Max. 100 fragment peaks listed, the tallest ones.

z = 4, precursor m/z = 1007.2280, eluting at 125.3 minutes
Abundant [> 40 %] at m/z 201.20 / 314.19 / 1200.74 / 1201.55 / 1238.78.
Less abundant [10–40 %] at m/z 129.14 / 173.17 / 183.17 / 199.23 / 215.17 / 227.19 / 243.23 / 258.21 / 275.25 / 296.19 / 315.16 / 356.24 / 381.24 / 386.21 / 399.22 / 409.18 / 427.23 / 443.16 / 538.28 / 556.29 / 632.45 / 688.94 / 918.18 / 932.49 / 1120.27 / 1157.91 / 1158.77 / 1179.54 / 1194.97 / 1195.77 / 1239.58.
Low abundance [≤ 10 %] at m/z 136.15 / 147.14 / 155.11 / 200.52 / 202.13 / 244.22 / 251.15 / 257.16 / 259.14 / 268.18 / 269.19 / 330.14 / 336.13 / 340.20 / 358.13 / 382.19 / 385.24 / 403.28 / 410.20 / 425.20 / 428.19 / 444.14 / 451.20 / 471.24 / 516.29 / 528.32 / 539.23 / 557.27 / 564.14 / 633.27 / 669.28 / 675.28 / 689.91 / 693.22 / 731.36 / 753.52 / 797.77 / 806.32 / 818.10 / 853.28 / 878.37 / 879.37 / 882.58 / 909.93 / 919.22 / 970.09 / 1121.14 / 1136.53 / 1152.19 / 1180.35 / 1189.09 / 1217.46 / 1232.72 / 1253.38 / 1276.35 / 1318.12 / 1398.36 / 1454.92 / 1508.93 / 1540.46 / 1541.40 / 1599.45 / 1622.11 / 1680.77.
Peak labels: y1 +K at 147.14; y2 +Q at 275.25; y3 +Q at 403.28; y4 +L at 516.29; y6 +NT at 731.36; y7 +M(ox) at 878.37; y10(2+) +KQE at 632.45; y11(2+) +I at 688.94; y12(2+) +E at 753.52; y13(2+) +E at 818.10; y14(2+) +E at 882.58; y15(2+) +A at 918.18; y20(2+) at 1195.77; y21(2+) +D at 1253.38; y23(3+) +C(cam)E at 932.49; y26(2+) +GDL at 1540.46; y29(3+) +IDY at 1157.91; y30(3+) +E at 1200.74; b2 +EA at 201.20; b3 +L at 314.19; b4 +I at 427.23; b5 +E at 556.29; b6 +I at 669.28; b11 at 1232.72; y1-18 at 129.14; y2-18 at 257.16; y2-17 at 258.21; y3-18 at 385.24; y3-17 at 386.21; b2-18 at 183.17; b3-18 at 296.19; b4-18 at 409.18; b5-18 at 538.28; a2 at 173.17; a4 at 399.22; a5 at 528.32; immonium Y at 136.15; b4-18+i at 410.20; b4+i at 428.19; b5-18+i at 539.23; b5+i at 557.27
Best candidate: EALIEIDYGDLC(cam)EDLKDAQAEEEIKQEM(ox)NTLQQK (99%)
Modified residues: carbamidomethylation on C12 and oxidation on M28
Calculated mass: 4024.8769 Da
Precursor mass error: +1.5 ppm
Intensity explained: 52%
Backbone bonds with an ion: 21 of 33
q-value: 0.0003
Source protein: Structural maintenance of chromosomes protein 1A (Smc1a, Q9CU62)
Taxon: Mus musculus
Neutral mass: 4024.883 Da

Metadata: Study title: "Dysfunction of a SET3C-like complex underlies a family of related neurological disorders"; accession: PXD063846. Sample species: Mus musculus. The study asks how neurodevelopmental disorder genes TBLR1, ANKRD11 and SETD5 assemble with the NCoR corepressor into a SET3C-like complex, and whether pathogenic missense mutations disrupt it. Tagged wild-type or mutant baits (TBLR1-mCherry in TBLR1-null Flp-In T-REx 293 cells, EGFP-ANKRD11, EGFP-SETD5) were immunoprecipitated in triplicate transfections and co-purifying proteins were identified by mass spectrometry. Sample conditions: material: cells; treatment: bait: wild-type EGFP-ANKRD11. Enzyme used for proteolysis: trypsin. Fragmentation used: HCD. Fragment masses are of low resolution, good to about 0.5 m/z.